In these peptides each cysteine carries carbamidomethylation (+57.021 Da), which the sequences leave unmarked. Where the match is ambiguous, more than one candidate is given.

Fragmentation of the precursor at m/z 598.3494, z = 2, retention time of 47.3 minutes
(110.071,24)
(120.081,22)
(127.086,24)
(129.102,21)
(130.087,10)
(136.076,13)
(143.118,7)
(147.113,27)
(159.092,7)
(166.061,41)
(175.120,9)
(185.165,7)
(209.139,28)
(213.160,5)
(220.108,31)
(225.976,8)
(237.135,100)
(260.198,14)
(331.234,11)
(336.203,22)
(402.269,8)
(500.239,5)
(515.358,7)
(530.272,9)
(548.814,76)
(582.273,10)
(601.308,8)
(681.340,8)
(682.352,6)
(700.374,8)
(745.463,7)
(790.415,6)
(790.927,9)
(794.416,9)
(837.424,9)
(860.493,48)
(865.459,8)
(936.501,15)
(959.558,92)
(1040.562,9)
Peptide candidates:
1. VHVDMVLAALK (almost certain)
Modifications: none | Molecular formula: C54H94N14O14S | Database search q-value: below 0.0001 | Order not shown by the fragments: none
Peak assignments: y1 = 147.113, y2 = 260.198, y3 = 331.234, y4 = 402.269, y5 = 515.358, y7 = 745.463, y8 = 860.493, y9 = 959.558, y10^2+ = 548.814, b2 = 237.135, b3 = 336.203, b5 = 582.273, b6 = 681.340, b7 = 794.416, b8 = 865.459, b9 = 936.501, y1-18 = 129.102, y1-17 = 130.087, a2 = 209.139, int. VL-28 = 185.165, int. VL = 213.160, imm. H = 110.071

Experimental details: The sample was prepared from Scophthalmus maximus. Experimental condition: material: liver lipid droplets; time: 48 hours post-injection; treatment: PBS injection (control). The digestion used trypsin. Spectra were recorded on Q Exactive HF using HCD fragmentation.